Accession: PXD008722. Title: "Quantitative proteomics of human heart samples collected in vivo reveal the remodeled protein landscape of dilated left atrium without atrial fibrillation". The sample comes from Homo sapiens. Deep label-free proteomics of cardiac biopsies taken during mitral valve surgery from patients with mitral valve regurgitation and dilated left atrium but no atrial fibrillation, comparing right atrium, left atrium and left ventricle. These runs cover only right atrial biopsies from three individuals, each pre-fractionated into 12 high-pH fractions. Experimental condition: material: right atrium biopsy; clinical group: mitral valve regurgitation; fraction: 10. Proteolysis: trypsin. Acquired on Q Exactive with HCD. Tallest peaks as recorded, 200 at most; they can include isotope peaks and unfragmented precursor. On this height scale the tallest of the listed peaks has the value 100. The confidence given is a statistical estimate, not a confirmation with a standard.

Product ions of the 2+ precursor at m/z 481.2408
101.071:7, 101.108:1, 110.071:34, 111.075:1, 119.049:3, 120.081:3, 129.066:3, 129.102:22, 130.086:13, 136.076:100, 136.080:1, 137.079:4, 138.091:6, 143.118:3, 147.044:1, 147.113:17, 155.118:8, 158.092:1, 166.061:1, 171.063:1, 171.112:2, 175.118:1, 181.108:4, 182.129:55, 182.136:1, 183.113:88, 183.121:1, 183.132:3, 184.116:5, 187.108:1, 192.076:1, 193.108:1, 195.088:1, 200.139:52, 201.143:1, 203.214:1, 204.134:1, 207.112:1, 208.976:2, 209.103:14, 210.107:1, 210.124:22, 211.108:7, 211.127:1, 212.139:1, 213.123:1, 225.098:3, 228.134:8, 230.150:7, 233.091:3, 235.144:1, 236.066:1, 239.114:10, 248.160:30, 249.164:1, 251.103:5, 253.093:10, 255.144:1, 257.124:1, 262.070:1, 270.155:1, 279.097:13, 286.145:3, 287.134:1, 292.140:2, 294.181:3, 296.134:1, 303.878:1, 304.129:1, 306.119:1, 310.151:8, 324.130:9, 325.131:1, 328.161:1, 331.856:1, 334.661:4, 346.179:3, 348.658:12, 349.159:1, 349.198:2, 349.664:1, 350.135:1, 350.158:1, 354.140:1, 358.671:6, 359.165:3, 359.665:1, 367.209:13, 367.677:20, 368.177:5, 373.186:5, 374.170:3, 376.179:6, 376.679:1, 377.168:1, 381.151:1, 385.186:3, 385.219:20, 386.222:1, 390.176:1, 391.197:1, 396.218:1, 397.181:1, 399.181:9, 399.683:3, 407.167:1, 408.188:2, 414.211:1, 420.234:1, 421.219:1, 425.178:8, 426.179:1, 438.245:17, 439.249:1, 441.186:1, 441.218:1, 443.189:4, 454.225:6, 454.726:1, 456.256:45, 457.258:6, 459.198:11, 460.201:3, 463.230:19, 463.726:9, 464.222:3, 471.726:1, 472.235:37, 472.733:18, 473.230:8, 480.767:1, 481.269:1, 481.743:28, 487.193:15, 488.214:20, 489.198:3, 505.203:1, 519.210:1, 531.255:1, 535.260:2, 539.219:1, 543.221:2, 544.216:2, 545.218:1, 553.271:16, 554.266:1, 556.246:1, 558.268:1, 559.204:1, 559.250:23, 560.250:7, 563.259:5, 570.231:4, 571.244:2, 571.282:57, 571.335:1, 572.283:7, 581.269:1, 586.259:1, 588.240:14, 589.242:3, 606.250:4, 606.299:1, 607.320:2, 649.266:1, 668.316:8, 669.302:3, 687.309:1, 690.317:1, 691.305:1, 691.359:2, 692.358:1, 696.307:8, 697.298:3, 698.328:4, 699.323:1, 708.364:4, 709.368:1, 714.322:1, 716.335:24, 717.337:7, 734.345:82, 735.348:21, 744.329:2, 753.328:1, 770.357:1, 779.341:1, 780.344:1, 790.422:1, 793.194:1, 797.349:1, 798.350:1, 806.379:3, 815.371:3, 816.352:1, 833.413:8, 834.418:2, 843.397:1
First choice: QVYDAHTK 99%
PTMs: none
Theoretical neutral mass: 960.4665 Da
Precursor error: +0.6 ppm
Intensity explained: 69%
Bonds covered: 7 of 7
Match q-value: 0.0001
Species: Homo sapiens
Measured neutral mass: 960.467 Da
Stretches of unproven order: none
Matched peaks:
  101.071 a1
  101.108 Imm-K
  110.071 Imm-H
  111.075 Imm-H M+1
  129.102 y1-18
  130.086 y1-17
  136.076 Imm-Y
  137.079 Imm-Y M+1
  147.113 y1
  181.108 AH-28 internal
  200.139 a2
  201.143 a2 M+1
  209.103 AH internal
  210.107 AH internal M+1
  210.124 b2-18
  211.108 b2-17
  211.127 b2-18 M+1
  228.134 b2
  230.150 y2-18
  239.114 HT internal
  248.160 y2
  249.164 y2 M+1
  251.103 YD-28 internal
  279.097 YD internal
  286.145 y5^2
  292.140 AHT-18 internal
  310.151 AHT internal
  324.130 DAH internal
  325.131 DAH internal M+1
  348.658 b6-18^2
  349.159 b6-18^2 M+1
  349.664 b6-18^2 M+2
  350.135 YDA internal
  358.671 y6-18^2
  359.165 y6-17^2
  359.665 y6-17^2 M+1
  367.209 y3-18
  367.677 y6^2
  368.177 y6^2 M+1
  373.186 b3-18
  374.170 b3-17
  385.219 y3
  386.222 y3 M+1
  391.197 b3
  399.181 b7-18^2
  399.683 b7-18^2 M+1
  408.188 b7^2
  425.178 DAHT internal
  426.179 DAHT internal M+1
  438.245 y4-18
  439.249 y4-18 M+1
  456.256 y4
  457.258 y4 M+1
  472.235 precursor-18^2
  472.733 precursor-18^2 M+1
  473.230 precursor-18^2 M+2
  487.193 YDAH internal
  488.214 b4-18
  489.198 b4-17
  553.271 y5-18
  559.250 b5-18
  560.250 b5-18 M+1
  571.282 y5
  572.283 y5 M+1
  696.307 b6-18
  697.298 b6-17
  714.322 b6
  716.335 y6-18
  717.337 y6-18 M+1
  734.345 y6
  735.348 y6 M+1
  797.349 b7-18
  798.350 b7-18 M+1
  815.371 b7
  833.413 y7
  834.418 y7 M+1
Likely co-fragmented peptide: DHTNAQFK, 2+, precursor 480.73. Ions: b2 253.093, y2 294.181, b3 354.140, b5 539.219, y5 607.320, y6 708.364